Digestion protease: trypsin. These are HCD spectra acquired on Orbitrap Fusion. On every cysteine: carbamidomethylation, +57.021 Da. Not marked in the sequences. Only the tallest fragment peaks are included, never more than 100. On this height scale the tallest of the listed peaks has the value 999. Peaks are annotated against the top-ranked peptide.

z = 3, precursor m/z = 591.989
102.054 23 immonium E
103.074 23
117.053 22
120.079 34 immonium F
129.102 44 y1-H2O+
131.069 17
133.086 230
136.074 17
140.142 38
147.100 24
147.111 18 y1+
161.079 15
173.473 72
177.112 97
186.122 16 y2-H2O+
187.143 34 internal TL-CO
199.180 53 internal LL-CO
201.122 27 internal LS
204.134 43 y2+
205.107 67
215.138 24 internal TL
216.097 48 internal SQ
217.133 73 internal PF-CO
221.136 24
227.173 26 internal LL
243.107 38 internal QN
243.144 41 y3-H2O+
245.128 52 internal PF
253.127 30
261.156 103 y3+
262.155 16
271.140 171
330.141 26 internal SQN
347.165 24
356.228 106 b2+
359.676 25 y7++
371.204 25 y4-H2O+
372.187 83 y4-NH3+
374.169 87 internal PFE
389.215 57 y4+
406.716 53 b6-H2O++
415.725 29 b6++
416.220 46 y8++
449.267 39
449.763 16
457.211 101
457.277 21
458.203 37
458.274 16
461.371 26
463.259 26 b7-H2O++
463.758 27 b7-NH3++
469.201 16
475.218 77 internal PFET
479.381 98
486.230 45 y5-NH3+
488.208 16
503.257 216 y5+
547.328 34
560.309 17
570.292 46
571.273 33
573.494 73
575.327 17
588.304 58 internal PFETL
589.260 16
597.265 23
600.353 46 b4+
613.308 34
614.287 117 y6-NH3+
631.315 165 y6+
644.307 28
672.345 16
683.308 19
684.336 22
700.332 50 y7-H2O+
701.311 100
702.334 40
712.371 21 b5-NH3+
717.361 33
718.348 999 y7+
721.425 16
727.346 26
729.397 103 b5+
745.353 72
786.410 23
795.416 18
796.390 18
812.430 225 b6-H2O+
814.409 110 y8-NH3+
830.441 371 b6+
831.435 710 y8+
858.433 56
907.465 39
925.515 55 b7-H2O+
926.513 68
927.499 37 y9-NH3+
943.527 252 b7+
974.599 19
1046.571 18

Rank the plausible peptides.
1. LK(+114.04)PFETLLSQNQGGK | secure

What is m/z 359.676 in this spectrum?
m/z 359.676 is identified as y7++, representing the last 7 residues (SQNQGGK), charge 2+.